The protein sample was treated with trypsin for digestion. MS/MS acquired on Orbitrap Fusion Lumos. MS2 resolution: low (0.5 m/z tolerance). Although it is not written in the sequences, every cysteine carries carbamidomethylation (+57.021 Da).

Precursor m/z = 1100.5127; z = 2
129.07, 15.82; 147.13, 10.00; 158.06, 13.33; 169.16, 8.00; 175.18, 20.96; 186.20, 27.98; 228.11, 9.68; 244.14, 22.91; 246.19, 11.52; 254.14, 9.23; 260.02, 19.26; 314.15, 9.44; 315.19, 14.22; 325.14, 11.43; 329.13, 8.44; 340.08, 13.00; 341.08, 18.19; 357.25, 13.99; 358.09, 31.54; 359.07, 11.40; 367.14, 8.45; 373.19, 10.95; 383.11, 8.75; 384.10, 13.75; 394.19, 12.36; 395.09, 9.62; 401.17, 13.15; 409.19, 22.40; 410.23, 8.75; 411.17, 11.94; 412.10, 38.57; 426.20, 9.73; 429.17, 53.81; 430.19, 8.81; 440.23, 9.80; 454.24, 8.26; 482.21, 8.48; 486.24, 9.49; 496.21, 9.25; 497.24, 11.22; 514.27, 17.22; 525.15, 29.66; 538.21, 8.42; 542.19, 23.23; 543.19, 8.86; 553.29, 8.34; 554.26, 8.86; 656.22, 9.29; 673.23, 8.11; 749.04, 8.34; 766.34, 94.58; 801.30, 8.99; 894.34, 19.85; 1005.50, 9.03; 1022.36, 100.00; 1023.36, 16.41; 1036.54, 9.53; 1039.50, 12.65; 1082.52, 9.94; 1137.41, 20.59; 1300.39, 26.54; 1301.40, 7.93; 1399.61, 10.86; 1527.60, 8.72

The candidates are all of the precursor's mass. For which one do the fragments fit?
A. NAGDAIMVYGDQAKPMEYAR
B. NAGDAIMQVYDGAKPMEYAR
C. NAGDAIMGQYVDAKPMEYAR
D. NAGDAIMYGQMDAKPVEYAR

Answer: B (NAGDAIMQVYDGAKPMEYAR). Ion types: b and y; matched: 12 for A, 17 for B, 12 for C and 10 for D.

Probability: 99%
Fragment annotation: 1022.36 y9, 766.34 y6, 429.17 b5, 412.10 b5-NH3, 358.09 b4, 525.15 b6-NH3, 186.20 b2, 1300.39 y11, 542.19 b6, 409.19 y3, 175.18 y1, 1137.41 y10, 894.34 y7, 341.08 b4-NH3, 514.27 a6, 1023.36 y9 isotope, 158.06 a2 or y1-NH3, 401.17 a5, 340.08 b4-H2O, 411.17 b5-H2O, 246.19 y2, 1399.61 y12, 228.11 y2-H2O, 656.22 b7-NH3, 1005.50 y9-NH3, 801.30 b8, 543.19 b6 isotope, 430.19 b5 isotope, 410.23 y3 isotope, 1527.60 y13, 538.21 y4, 673.23 b7, 169.16 b2-NH3, 1301.40 y11 isotope